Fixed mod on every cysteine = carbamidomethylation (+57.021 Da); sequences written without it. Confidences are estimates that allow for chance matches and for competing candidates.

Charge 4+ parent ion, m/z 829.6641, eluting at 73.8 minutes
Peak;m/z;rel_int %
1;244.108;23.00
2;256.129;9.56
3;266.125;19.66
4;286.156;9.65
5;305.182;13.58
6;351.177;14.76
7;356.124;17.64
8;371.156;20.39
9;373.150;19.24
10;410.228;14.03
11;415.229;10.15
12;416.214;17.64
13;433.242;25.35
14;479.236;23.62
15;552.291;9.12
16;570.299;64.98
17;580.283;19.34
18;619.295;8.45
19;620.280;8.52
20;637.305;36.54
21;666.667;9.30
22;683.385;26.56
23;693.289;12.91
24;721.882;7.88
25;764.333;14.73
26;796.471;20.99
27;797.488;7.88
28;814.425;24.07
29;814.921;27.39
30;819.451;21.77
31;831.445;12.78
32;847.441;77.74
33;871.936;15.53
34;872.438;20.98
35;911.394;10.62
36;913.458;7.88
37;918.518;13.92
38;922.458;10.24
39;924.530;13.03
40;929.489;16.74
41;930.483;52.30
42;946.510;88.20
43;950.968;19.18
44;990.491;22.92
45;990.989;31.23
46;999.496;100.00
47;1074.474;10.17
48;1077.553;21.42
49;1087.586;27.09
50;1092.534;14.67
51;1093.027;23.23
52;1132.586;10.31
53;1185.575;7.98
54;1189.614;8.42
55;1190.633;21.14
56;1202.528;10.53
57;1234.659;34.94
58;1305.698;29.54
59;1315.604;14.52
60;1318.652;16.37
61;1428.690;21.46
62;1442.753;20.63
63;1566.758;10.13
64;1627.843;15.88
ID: VNHQTGPIVWGEPGTN[Deamidated]GQHAFYQLIHQGTK 0.98
Mods: deamidation on N16; Calculated mass: 3314.6221 Da; Precursor error: +1.6 ppm
Fragment annotation:
y3: 305.182
y4: 433.242
y5: 570.299
y6: 683.385
y7: 796.471
y8: 924.530
y9: 1087.586
y10: 1234.659
y11: 1305.698
y12: 1442.753
y12++: 721.882
y14: 1627.843
y14++: 814.425
y15++: 871.936
y16++: 922.458
y17++: 950.968
y18++: 999.496
y18+++: 666.667
y20++: 1092.534
y21++: 1185.575
b3: 351.177
b4: 479.236
b5: 580.283
b6: 637.305
b8: 847.441
b9: 946.510
b10: 1132.586
b11: 1189.614
b12: 1318.652
y4-H2O: 415.229
y4-NH3: 416.214
y5-H2O: 552.291
y16-H2O++: 913.458
y18-H2O++: 990.491
y18-NH3++: 990.989
b6-H2O: 619.295
b6-NH3: 620.280
b9-NH3: 929.489
a8: 819.451
a9: 918.518
internal WG: 244.108
internal TGP: 256.129
internal HQ: 266.125
internal VW: 286.156
internal PGTN[Deamidated]: 371.156
internal WGE: 373.150
y14++ iso1: 814.921
y15++ iso1: 872.438
y20++ iso1: 1093.027

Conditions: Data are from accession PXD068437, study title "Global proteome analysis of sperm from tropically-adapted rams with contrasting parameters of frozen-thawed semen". Sample source (organism): Ovis aries. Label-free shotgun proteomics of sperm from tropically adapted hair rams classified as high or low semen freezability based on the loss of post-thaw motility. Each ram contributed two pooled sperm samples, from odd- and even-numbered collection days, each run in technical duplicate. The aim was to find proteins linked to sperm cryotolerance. Sample conditions: strain: hair sheep. Proteolysis: trypsin. MS/MS acquired on Q Exactive Plus.